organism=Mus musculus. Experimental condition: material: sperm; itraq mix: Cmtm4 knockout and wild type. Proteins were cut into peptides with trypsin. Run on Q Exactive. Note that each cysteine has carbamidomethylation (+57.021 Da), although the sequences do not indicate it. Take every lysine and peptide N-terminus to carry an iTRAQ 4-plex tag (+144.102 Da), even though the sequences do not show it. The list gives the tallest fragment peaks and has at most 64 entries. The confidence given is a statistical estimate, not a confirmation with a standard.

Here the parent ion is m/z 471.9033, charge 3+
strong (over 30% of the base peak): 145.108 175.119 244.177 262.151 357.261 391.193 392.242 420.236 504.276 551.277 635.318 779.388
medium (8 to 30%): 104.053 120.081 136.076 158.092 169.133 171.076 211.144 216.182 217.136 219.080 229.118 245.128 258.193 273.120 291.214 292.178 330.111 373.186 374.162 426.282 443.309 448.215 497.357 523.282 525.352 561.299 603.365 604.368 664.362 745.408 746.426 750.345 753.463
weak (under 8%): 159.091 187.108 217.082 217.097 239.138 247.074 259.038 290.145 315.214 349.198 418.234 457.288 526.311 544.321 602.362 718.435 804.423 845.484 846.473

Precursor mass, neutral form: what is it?
The value is 1412.688 Da, the product of (m/z − 1.00728) and 3.

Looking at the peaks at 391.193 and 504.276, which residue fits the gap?
The residue mass of leucine or isoleucine (L/I) is 113.084, which matches the gap of 113.083.

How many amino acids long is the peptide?
11 amino acid residues.

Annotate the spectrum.
104.053: immonium M, 120.081: immonium F, 145.108: whole tag, 158.092: y1-NH3, 175.119: y1, 217.082: int(TD), 219.080: int(DM-CO), 229.118: int(LD), 247.074: int(DM), 273.120: y2-NH3, 290.145: y2, 292.178: b1, 349.198: b2, 373.186: y3-H2O, 391.193: y3, 392.242: a3, 420.236: b3, 504.276: y4, 523.282: a4, 551.277: b4, 635.318: y5, 664.362: b5, 750.345: y6, 779.388: b6

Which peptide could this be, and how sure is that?
  FGAMLDMLTDR: 99%